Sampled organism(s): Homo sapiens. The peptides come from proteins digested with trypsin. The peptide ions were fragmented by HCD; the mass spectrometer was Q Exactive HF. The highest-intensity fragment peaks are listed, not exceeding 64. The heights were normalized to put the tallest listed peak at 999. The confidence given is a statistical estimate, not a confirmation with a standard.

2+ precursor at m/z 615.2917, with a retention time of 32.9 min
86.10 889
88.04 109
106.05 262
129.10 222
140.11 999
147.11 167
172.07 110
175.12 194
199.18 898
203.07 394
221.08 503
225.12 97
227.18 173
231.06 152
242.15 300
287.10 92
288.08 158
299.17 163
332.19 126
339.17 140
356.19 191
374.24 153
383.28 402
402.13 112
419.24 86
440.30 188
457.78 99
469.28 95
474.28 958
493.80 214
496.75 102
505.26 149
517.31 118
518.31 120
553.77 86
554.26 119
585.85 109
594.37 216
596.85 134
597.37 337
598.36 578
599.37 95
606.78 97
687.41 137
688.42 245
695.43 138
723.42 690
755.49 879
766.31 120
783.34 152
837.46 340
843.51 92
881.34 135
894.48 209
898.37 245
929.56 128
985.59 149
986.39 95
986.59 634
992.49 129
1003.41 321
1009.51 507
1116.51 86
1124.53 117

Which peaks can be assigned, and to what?
106.05 y1 +S, 221.08 y2 +D, 1003.41 y10, 1116.51 y11 +I, 227.18 b2 +LI, 383.28 b3 +R, 440.30 b4 +G, 594.37 b6 +PG, 723.42 b7 +E, 837.46 b8 +N, 419.24 b8++, 894.48 b9 +G, 1009.51 b10 +D, 505.26 b10++, 1124.53 b11 +D, 88.04 y1-H2O, 203.07 y2-H2O, 986.39 y10-NH3, 992.49 b10-NH3, 496.75 b10-NH3++, 553.77 b11-H2O++, 554.26 b11-NH3++, 199.18 a2, 606.78 parent-NH3++, 172.07 internal NG, 231.06 internal DD, 287.10 internal NGD, 288.08 internal GDD, 402.13 internal NGDD, 86.10 immonium L/I

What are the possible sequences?
LIRGPGENGDDS
How sure: 99%

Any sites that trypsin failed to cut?
n = 1; after R3.

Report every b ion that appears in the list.
b2, b3, b4, b6, b7, b8, b9, b10 and b11.

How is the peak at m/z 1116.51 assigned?
Peak at m/z 1116.51, assigned y11: the last 11 residues (IRGPGENGDDS), charge 1+.